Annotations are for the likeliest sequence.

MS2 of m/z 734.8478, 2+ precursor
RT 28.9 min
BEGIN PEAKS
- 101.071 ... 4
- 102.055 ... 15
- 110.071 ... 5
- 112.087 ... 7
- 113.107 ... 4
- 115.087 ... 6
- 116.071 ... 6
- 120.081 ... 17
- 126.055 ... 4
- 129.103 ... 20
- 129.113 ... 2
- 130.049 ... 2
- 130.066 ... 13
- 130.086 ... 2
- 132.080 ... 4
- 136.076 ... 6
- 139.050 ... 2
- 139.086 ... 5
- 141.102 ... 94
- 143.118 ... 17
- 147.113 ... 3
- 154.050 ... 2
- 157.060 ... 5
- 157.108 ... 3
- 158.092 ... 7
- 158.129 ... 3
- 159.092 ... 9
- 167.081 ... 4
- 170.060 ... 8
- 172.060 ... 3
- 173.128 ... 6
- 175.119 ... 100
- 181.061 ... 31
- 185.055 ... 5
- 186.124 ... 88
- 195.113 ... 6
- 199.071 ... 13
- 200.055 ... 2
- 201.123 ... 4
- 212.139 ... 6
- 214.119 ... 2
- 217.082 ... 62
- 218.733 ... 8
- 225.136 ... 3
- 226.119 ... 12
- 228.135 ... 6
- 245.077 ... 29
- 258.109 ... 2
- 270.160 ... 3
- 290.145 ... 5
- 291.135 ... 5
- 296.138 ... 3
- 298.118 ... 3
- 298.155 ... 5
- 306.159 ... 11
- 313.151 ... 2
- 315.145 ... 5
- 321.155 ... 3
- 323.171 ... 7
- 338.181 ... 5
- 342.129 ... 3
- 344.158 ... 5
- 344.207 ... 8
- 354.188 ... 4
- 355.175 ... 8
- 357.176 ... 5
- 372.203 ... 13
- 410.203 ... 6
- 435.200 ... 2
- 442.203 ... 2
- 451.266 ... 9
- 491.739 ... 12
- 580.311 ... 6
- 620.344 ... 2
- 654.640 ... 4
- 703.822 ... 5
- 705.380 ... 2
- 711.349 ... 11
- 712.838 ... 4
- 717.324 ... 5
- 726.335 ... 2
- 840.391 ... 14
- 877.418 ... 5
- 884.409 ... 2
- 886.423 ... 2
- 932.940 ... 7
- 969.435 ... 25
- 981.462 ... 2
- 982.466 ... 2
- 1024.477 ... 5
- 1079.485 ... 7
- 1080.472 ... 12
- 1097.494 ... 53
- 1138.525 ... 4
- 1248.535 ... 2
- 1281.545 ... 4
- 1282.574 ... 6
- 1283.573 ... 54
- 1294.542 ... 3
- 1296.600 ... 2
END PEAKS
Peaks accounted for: 175.119 [y1 +R], 338.181 [y2 +Y], 451.266 [y3 +L], 580.311 [y4 +E], 711.349 [y5 +M], 840.391 [y6 +E], 969.435 [y7 +E], 1097.494 [y8 +Q], 1283.573 [y9 +W], 186.124 [b1 +[Carbamidomethyl]-K], 372.203 [b2 +W], 157.108 [y1-H2O], 158.092 [y1-NH3], 321.155 [y2-NH3], 1079.485 [y8-H2O], 1080.472 [y8-NH3], 355.175 [b2-NH3], 158.129 [a1], 344.207 [a2], 726.335 [precursor-NH3 2+], 258.109 [int QE], 315.145 [int WQ], 101.071 [immonium Q], 102.055 [immonium E], 112.087 [immonium R-NH3], 129.113 [immonium R], 136.076 [immonium Y], 159.092 [immonium W]
Putative IDs:
  [Carbamidomethyl]-KWQEEMELYR [leaning, 65%]
  K[Carbamidomethyl]WQEEMELYR [doubtful, 25%]
The peaks do not settle the modification site.
From protein: Apolipoprotein A-I (APOA1, P02647); Protein positions: 131-140; Protein's organism: Homo sapiens; Neutral mass: 1467.681 Da

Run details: The material is from Homo sapiens. Sample details: material: HDL from plasma; clinical group: hemodialysis, non-diabetic. The proteins underwent trypsin digestion. The peptides were measured on Q Exactive.